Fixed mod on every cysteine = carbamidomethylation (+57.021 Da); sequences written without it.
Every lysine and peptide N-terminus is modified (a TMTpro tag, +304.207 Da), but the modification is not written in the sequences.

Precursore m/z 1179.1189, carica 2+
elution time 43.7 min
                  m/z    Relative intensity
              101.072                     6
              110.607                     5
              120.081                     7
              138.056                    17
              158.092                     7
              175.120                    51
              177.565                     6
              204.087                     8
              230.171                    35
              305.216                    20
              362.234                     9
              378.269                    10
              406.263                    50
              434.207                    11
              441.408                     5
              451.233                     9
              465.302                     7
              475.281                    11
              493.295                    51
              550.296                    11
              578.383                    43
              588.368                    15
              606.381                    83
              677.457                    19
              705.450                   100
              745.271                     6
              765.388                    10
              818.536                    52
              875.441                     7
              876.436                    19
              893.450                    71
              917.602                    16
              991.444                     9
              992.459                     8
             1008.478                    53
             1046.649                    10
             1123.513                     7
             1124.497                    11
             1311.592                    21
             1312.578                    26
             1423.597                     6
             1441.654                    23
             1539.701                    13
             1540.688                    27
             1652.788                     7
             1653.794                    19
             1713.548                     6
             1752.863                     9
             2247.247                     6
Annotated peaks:
* 705.450 = b(4)
* 606.381 = b(3)
* 893.450 = y(7)
* 1008.478 = y(8)
* 818.536 = b(5)
* 175.120 = y(1)
* 493.295 = b(2)
* 406.263 = b(1)
* 578.383 = a(3)
* 1311.592 = y(11)
* 305.216 = whole tag
* 677.457 = a(4)
* 876.436 = y(15)++
* 917.602 = b(6)
* 588.368 = b(3)-H2O
* 1539.701 = y(13)
* 475.281 = b(2)-H2O
* 434.207 = y(3)-NH3
* 550.296 = y(4)
* 1046.649 = b(7)
* 378.269 = a(1)
* 765.388 = y(6)
* 451.233 = y(3)
* 991.444 = y(8)-NH3
* 120.081 = F immonium
* 1652.788 = y(14)
* 875.441 = y(7)-H2O
* 158.092 = y(1)-NH3
* 1123.513 = y(9)
* 465.302 = a(2)
* 101.072 = Q immonium
* 1423.597 = y(12)-NH3
Sequences that fit:
#1 TSLVIVESTDDQSQVFER (very high)
PTMs: only the fixed ones
Source protein: Ankyrin-2 (Ank2, Q8C8R3)
Location: 3785-3802

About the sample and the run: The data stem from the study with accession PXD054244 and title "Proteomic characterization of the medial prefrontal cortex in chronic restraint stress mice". The biological source of the sample is Mus musculus. Conditions of this sample: material: medial prefrontal cortex. Digestion was done with trypsin. Spectrometer: Orbitrap Fusion Lumos.